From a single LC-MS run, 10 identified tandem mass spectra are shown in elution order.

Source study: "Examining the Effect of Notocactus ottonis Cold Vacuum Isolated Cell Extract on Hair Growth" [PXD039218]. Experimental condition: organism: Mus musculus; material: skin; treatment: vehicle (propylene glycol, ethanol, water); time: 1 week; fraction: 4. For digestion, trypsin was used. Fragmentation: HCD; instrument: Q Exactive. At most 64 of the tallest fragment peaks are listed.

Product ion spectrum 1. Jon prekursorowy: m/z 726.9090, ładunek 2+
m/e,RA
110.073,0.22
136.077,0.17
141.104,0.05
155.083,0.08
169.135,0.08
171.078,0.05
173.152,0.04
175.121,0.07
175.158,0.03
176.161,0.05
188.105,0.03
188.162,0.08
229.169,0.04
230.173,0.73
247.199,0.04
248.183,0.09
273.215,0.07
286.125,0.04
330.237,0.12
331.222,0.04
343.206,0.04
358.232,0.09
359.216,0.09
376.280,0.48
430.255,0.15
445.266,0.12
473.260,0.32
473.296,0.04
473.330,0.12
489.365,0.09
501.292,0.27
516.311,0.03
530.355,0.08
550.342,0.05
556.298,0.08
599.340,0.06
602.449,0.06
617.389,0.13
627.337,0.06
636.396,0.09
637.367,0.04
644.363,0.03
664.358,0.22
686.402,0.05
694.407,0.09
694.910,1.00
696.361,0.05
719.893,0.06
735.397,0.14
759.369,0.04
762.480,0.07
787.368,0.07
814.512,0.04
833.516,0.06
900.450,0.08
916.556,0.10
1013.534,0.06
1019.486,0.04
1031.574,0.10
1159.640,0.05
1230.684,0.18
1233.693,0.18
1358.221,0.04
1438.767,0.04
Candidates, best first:
1. [+229.1629]-QDM[+15.9949]AC[+57.0215]LLK[+229.1629]: 99%
Bonds covered: 7 of 7
Annotated peaks: 376.280 y1 | 489.365 y2 | 602.449 y3 | 762.480 y4 | 833.516 y5 | 358.232 b1 | 473.260 b2 | 916.556 y6-64 | 556.298 b3-64 | 627.337 b4-64 | 787.368 b5-64 | 900.450 b6-64 | 1013.534 b7-64 | 330.237 a1 | 445.266 a2 | 694.910 p-64^2 | 230.173 cleaved tag

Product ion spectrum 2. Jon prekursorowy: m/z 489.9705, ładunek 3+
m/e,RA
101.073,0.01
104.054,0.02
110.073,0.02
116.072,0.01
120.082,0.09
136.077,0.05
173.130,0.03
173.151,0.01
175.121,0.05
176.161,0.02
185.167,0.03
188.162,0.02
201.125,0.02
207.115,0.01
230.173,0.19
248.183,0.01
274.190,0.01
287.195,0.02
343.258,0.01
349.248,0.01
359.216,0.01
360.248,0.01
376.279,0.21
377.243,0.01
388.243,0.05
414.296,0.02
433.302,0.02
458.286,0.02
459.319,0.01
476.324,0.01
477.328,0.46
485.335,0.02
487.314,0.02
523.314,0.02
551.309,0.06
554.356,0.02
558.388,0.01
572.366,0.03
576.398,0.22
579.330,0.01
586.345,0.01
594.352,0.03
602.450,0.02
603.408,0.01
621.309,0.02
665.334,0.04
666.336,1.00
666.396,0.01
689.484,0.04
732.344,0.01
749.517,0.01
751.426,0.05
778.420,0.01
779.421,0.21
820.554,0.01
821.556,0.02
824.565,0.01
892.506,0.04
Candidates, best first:
1. [+229.1629]-GTYDILVTK[+229.1629]: 99%
Bonds covered: 8 of 8
Annotated peaks: 376.279 y1 | 477.328 y2 | 576.398 y3 | 689.484 y4 | 287.195 b1 | 388.243 b2 | 551.309 b3 | 666.336 b4 | 779.421 b5 | 892.506 b6 | 459.319 y2-18 | 558.388 y3-18 | 360.248 a2 | 523.314 a3 | 751.426 a5 | 173.130 internal VT-28 | 201.125 internal VT | 136.077 immonium Y | 230.173 cleaved tag

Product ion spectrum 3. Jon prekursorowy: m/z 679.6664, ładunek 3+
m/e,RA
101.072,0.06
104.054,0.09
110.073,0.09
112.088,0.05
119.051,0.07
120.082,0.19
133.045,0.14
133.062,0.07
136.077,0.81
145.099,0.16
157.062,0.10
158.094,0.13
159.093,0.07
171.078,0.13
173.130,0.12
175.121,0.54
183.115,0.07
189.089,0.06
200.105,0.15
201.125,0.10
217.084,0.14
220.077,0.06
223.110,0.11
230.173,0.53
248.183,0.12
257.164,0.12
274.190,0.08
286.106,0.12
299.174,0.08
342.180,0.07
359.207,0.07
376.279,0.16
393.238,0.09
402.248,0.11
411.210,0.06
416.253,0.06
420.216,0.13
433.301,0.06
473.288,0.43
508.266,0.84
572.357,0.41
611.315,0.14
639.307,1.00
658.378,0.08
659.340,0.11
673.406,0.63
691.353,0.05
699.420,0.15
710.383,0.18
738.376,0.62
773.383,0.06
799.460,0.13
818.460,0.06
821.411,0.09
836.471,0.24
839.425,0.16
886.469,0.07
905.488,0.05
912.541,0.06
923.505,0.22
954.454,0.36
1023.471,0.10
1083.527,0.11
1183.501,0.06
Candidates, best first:
1. [+229.1629]-YDMVTDC[+57.0215]SYTVAQVR: 99%
Bonds covered: 14 of 14
Annotated peaks: 175.121 y1 | 274.190 y2 | 402.248 y3 | 473.288 y4 | 572.357 y5 | 673.406 y6 | 836.471 y7 | 923.505 y8 | 1083.527 y9 | 393.238 b1 | 508.266 b2 | 639.307 b3 | 738.376 b4 | 839.425 b5 | 954.454 b6 | 158.094 y1-17 | 257.164 y2-17 | 818.460 y7-18 | 905.488 y8-18 | 821.411 b5-18 | 1183.501 b8-18 | 611.315 a3 | 710.383 a4 | 173.130 internal VT-28 | 183.115 internal VT-18 | 189.089 internal TD-28 | 200.105 internal AQ | 201.125 internal VT | 217.084 internal TD | 299.174 internal VAQ | 101.072 immonium Q | 104.054 immonium M | 112.088 immonium R-17 | 133.045 immonium C(cam) | 136.077 immonium Y | 230.173 cleaved tag

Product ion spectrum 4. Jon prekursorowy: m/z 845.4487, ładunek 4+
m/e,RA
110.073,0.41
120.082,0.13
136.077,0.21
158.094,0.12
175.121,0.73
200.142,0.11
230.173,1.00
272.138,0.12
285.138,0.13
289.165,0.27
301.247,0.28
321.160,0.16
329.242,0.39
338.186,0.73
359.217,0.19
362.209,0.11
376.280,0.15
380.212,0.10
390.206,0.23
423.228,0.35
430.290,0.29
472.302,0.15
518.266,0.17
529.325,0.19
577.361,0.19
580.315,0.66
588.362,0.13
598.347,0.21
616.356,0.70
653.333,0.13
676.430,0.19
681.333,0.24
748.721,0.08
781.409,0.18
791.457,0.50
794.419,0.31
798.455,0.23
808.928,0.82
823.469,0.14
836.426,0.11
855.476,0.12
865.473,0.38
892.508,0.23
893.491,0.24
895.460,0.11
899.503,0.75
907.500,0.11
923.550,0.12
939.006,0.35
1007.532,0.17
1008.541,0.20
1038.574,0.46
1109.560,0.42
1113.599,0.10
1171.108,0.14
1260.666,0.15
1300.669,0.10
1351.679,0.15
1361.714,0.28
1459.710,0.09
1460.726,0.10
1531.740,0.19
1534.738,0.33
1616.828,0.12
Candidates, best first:
1. [+229.1629]-EIGSPPLDPTEHFLPEEEK[+229.1629]LTEQER: 99%
Bonds covered: 12 of 24
Annotated peaks: 175.121 y1 | 808.928 y11^2 | 865.473 y12^2 | 939.006 y13^2 | 1007.532 y14^2 | 748.721 y16^3 | 1171.108 y17^2 | 359.217 b1 | 472.302 b2 | 529.325 b3 | 616.356 b4 | 923.550 b7 | 1038.574 b8 | 158.094 y1-17 | 598.347 b4-18 | 588.362 a4 | 423.228 internal PPLD | 110.073 immonium H | 120.082 immonium F | 230.173 cleaved tag
Looks chimeric with: [+229.1629]-VTFVDTPGIIENR, charge 2, m/z 845.48; its peaks: 289.165 y2 | 430.290 b2 | 577.361 b3 | 676.430 b4 | 791.457 b5 | 798.455 y7 | 892.508 b6 | 899.503 y8 | 1113.599 y10 | 1260.666 y11 | 1361.714 y12

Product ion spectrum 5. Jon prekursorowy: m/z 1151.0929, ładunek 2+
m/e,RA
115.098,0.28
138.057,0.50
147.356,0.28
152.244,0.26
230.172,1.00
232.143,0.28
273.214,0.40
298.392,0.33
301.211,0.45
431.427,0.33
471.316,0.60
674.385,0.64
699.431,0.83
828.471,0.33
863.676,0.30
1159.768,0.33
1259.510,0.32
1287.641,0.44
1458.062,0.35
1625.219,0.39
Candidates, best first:
1. [+229.1629]-ALGLDEGEPAGSWDLTVEGR: 90%
Bonds covered: 7 of 19
Annotated peaks: 232.143 y2 | 674.385 y6 | 1287.641 y12 | 301.211 b1 | 471.316 b3 | 699.431 b5 | 828.471 b6 | 273.214 a1 | 230.172 cleaved tag

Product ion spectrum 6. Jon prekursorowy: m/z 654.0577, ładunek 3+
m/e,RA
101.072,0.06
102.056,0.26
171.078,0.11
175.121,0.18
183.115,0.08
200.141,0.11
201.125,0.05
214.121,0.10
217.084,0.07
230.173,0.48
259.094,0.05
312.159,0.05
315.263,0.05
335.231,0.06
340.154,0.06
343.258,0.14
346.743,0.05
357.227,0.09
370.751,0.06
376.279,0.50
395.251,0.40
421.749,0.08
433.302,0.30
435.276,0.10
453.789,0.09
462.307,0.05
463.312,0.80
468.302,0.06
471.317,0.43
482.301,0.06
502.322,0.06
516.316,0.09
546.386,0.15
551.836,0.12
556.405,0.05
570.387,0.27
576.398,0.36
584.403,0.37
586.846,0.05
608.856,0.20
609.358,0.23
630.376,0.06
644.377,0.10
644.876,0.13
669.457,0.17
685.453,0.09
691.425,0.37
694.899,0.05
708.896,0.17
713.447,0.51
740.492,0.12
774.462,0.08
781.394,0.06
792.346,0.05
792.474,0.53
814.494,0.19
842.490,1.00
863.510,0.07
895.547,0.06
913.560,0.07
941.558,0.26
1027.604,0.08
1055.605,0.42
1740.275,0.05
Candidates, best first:
1. [+229.1629]-LQLEEVNITDLSK[+229.1629]: 99%
Bonds covered: 12 of 12
Annotated peaks: 376.279 y1 | 463.312 y2 | 576.398 y3 | 691.425 y4 | 792.474 y5 | 343.258 b1 | 471.317 b2 | 584.403 b3 | 713.447 b4 | 842.490 b5 | 941.558 b6 | 1055.605 b7 | 774.462 y5-18 | 315.263 a1 | 556.405 a3 | 685.453 a4 | 814.494 a5 | 913.560 a6 | 1027.604 a7 | 183.115 internal LS-18 | 201.125 internal LS | 214.121 internal VN | 217.084 internal TD | 259.094 internal EE | 101.072 immonium Q | 102.056 immonium E | 230.173 cleaved tag
Looks chimeric with: [+229.1629]-AVGIVATTGVSTEIGK[+229.1629], charge 3, m/z 654.40; its peaks: 433.302 y2 | 546.386 y3 | 570.387 b4 | 669.457 b5 | 740.492 b6 | 863.510 y6

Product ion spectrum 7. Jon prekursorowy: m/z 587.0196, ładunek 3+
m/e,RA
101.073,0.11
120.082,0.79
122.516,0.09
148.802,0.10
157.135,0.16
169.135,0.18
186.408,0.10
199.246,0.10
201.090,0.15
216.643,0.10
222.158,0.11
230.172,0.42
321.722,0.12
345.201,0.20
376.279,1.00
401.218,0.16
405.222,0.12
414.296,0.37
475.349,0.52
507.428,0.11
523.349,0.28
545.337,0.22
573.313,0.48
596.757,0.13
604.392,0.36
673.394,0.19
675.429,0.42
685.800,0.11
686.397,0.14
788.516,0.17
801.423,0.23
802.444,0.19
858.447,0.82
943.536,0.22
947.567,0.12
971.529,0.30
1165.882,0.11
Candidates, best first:
1. [+229.1629]-ELDVDGIVAEIK[+229.1629]: 90%
Bonds covered: 5 of 11
Annotated peaks: 376.279 y1 | 788.516 y5 | 686.397 b4 | 801.423 b5 | 858.447 b6 | 971.529 b7 | 943.536 a7 | 230.172 cleaved tag

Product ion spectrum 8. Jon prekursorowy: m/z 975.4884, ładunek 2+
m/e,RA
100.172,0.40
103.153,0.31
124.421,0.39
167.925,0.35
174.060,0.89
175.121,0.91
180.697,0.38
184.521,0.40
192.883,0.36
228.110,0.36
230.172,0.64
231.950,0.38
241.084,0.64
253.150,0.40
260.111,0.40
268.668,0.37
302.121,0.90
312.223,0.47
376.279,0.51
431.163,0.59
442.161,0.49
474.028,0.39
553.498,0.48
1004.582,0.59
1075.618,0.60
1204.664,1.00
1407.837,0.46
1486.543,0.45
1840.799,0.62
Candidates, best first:
1. [+42.0106]-MQEDSIEASTSISQLLR: 90%
Bonds covered: 7 of 16
Annotated peaks: 175.121 y1 | 1004.582 y9 | 1075.618 y10 | 1204.664 y11 | 174.060 b1 | 302.121 b2 | 431.163 b3

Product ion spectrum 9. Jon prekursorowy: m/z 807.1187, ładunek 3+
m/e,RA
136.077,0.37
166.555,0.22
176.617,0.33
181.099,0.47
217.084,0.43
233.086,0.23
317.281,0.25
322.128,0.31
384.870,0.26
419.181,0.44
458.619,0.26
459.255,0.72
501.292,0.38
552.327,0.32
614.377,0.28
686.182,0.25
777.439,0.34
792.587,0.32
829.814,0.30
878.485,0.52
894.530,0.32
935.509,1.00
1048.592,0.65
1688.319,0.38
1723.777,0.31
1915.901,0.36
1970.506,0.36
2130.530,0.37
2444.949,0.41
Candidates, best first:
1. [+229.1629]-GVDIYTGLLSALASVPTLPSES: 90%
Bonds covered: 8 of 21
Annotated peaks: 322.128 y3 | 419.181 y4 | 501.292 b3 | 614.377 b4 | 777.439 b5 | 878.485 b6 | 935.509 b7 | 1048.592 b8 | 217.084 y2-18 | 136.077 immonium Y

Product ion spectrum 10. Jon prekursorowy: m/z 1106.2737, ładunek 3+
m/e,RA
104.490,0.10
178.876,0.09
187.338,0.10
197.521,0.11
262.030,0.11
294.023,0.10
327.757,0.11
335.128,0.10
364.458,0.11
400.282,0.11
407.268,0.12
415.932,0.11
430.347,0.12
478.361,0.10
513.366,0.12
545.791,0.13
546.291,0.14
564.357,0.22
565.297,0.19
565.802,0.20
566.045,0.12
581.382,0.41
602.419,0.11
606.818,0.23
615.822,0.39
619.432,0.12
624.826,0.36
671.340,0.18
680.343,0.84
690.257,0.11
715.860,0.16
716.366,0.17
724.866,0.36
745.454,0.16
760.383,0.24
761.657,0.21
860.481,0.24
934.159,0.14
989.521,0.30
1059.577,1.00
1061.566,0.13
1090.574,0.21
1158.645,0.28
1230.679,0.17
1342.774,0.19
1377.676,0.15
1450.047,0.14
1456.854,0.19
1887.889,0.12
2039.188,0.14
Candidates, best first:
1. [+229.1629]-AVLTMDETGTEAAAATVLLAVPYSMPPIVR: 90%
Bonds covered: 11 of 29
Annotated peaks: 581.382 y5 | 1059.577 y9 | 1158.645 y10 | 1342.774 y12 | 400.282 b2 | 513.366 b3 | 745.454 b5 | 860.481 b6 | 989.521 b7 | 1090.574 b8 | 1377.676 b11 | 564.357 y5-17 | 407.268 internal PPIV